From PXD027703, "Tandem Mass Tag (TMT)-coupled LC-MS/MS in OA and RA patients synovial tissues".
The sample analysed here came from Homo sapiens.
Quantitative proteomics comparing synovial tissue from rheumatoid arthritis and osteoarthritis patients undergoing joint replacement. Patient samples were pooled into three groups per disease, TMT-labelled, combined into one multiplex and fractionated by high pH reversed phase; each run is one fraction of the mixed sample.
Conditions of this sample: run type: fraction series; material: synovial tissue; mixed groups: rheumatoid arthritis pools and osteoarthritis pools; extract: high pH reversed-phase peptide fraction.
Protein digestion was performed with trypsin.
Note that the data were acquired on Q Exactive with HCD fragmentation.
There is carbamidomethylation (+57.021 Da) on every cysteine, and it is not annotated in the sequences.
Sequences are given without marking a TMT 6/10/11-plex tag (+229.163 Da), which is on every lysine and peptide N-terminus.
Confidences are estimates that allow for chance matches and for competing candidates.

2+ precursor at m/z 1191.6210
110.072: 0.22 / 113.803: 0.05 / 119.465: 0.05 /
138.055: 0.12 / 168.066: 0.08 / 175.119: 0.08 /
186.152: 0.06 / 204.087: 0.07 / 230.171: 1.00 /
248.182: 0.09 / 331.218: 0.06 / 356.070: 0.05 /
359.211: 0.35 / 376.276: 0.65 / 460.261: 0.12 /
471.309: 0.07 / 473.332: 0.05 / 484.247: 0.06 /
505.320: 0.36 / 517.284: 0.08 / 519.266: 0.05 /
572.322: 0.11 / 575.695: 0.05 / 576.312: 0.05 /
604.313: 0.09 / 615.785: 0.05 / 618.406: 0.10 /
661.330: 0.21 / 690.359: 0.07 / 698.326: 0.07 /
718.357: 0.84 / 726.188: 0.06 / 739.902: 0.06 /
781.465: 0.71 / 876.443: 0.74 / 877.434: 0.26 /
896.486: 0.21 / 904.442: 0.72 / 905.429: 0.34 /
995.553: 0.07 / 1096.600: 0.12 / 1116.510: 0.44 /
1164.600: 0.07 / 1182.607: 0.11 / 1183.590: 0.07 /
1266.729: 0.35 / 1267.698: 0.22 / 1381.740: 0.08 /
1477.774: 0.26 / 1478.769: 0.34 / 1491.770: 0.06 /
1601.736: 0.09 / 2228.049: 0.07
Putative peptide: ETGSGGWPN(deam)GLTVDYLEK
Assignment confidence: secure, 98%
Mods: deamidation on N9 | Formula: C101[13C]8H166N22[15N]2O35 | Theoretical neutral mass: 2381.2157 Da | Precursor error: +4.9 ppm | Share of listed intensity explained: 74% | Bond coverage: 16 of 17 | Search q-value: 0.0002 | Source protein: Prolow-density lipoprotein receptor-related protein 1 (LRP1, Q07954) | Residues: 1429-1446 | Taxon: Homo sapiens
Peak labels:
m/z 230.171: cleaved tag
m/z 331.218: a1
m/z 359.211: b1
m/z 376.276: y1
m/z 460.261: b2
m/z 505.320: y2
m/z 517.284: b3
m/z 604.313: b4
m/z 618.406: y3
m/z 661.330: b5
m/z 690.359: a6
m/z 718.357: b6
m/z 739.902: y11^2
m/z 781.465: y4
m/z 876.443: a7
m/z 896.486: y5
m/z 904.442: b7
m/z 995.553: y6
m/z 1096.600: y7
m/z 1116.510: b9
m/z 1182.607: p-18^2
m/z 1266.729: y9
m/z 1381.740: y10
m/z 1478.769: y11
m/z 1601.736: b14